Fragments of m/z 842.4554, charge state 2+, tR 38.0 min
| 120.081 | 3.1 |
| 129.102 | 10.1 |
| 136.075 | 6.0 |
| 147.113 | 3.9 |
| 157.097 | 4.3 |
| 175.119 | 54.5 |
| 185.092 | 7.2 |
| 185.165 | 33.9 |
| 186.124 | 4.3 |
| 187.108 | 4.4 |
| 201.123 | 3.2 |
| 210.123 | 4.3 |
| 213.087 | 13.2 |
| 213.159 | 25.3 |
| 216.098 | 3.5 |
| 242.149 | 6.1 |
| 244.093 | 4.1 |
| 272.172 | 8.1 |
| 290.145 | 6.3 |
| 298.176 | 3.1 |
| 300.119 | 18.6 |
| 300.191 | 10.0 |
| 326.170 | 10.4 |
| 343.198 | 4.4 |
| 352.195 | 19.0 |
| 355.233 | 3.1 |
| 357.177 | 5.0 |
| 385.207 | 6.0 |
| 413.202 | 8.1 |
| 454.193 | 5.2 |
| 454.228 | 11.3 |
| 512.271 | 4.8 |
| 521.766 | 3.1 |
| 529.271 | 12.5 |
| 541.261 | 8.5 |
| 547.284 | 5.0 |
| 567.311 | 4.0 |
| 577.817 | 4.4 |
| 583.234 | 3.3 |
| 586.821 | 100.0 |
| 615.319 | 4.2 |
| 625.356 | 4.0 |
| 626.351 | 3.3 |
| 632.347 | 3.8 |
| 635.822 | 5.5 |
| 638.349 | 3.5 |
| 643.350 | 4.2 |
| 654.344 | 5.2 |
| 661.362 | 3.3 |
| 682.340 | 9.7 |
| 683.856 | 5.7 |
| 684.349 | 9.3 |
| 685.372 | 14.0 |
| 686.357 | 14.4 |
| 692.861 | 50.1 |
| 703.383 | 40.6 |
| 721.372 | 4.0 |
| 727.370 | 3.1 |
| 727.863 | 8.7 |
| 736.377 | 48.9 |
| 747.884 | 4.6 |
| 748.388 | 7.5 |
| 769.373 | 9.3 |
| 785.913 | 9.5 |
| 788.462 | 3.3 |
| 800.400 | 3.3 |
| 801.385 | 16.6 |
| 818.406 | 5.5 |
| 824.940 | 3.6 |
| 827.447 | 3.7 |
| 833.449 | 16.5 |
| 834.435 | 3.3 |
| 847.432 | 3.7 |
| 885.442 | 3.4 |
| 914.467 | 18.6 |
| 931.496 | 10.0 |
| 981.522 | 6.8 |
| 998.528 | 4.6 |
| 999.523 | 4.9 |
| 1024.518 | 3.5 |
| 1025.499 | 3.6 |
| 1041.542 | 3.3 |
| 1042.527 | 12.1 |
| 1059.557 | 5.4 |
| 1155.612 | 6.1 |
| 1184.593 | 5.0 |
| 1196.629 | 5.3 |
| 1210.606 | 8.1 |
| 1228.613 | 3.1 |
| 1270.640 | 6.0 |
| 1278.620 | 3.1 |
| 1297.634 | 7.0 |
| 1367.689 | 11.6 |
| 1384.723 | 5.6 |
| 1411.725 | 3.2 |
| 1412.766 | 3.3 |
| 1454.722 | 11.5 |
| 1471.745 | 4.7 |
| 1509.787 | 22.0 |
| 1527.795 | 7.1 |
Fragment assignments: {"y1": 175.119, "y2": 290.145, "y5": 632.347, "y6": 703.383, "y7": 818.406, "y8": 931.496, "y9": 1059.557, "y10++": 586.821, "y12": 1384.723, "y12++": 692.861, "y13": 1471.745, "y13++": 736.377, "y14++": 785.913, "b2": 213.159, "b3": 300.191, "b5": 512.271, "b6": 625.356, "b9": 981.522, "b14": 1509.787, "y5-NH3": 615.319, "y6-H2O": 685.372, "y6-NH3": 686.357, "y7-H2O": 800.400, "y7-NH3": 801.385, "y8-NH3": 914.467, "y9-H2O": 1041.542, "y9-NH3": 1042.527, "y9-NH3++": 521.766, "y10-NH3": 1155.612, "y10-H2O++": 577.817, "y11-NH3": 1270.640, "y11-NH3++": 635.822, "y12-NH3": 1367.689, "y12-H2O++": 683.856, "y12-NH3++": 684.349, "y13-NH3": 1454.722, "y13-H2O++": 727.370, "y13-NH3++": 727.863, "a2": 185.165, "parent-H2O++": 833.449, "int(SP-CO)": 157.097, "int(SP)": 185.092, "int(VS)": 187.108, "int(PD)": 213.087, "int(LQ)": 242.149, "int(SPD)": 300.119, "int(PDL)": 326.170, "int(LQL)": 355.233, "int(DLQ)": 357.177, "int(SPDL)": 413.202, "int(PDLQ)": 454.228, "int(PDLQL)": 567.311, "int(PDLQLD)": 682.340}
Top candidate: LVSPDLQLDASVRDR (0.99)
PTMs: none
Elemental formula: C71H122N22O25
Calculated monoisotopic mass: 1682.8951 Da
Explained intensity: 75%
Source protein: Titin (TTN, Q8WZ42)
Location: 17446-17460
Protein's organism: Homo sapiens
Precursor neutral mass: 1682.896 Da
Order not shown by the fragments: P4-D5, S11-R13

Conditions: Species of origin: Homo sapiens. Experimental condition: clinical group: histologically normal; time: fetal; material: heart; extract: basic reversed-phase peptide fractionation; method: basic reversed-phase fractionation, LTQ Orbitrap Elite; fraction: 08. Digestion was done with trypsin. MS2 fragmentation method: HCD.